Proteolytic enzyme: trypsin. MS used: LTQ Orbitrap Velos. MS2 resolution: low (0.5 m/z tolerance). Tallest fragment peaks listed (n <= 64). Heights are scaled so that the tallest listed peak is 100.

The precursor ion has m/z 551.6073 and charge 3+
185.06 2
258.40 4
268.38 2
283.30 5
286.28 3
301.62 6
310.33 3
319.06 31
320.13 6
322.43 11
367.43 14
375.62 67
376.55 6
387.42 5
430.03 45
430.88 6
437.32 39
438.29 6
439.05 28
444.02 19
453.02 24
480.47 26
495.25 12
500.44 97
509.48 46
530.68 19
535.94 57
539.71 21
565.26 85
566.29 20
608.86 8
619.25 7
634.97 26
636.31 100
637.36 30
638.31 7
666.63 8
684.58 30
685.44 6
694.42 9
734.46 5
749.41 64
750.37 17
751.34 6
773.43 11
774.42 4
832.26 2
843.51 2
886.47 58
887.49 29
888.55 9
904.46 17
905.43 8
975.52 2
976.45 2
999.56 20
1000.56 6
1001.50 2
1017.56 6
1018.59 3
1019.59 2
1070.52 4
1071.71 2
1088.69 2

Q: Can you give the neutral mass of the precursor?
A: Subtract 1.00728 from the m/z and multiply the result by 3: 1651.800 Da.

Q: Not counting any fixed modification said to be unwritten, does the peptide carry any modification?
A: Yes, the peptide has oxidation on M14.

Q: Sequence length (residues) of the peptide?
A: Number of residues: 15.

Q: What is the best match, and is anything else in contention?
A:
- EGVVGHDPILAQDM[+15.9949]R (confidence 99%)

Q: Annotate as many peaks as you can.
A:
437.32,y3 +DM[+15.9949]R
565.26,y4 +Q
283.30,y4^2+
636.31,y5 +A
749.41,y6 +L
480.47,y8^2+ +PI
634.97,y11^2+ +GHD
684.58,y12^2+ +V
286.28,b3 +EGV
694.42,b7
904.46,b9 +PI
453.02,b9^2+
1017.56,b10 +L
509.48,b10^2+
1088.69,b11 +A
608.86,b12^2+ +Q
666.63,b13^2+ +D
619.25,y5-NH3
773.43,b8-H2O
886.47,b9-H2O
444.02,b9-H2O^2+
999.56,b10-H2O
500.44,b10-H2O^2+
1070.52,b11-H2O
535.94,b11-H2O^2+
438.29,y3 13C
566.29,y4 13C
637.36,y5 13C
750.37,y6 13C
774.42,b8-H2O 13C
887.49,b9-H2O 13C
905.43,b9 13C
1000.56,b10-H2O 13C
1018.59,b10 13C
1071.71,b11-H2O 13C

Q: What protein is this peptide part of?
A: NAD(P)H-quinone oxidoreductase chain 5 (ndhF, Q55429), residues 368 to 382.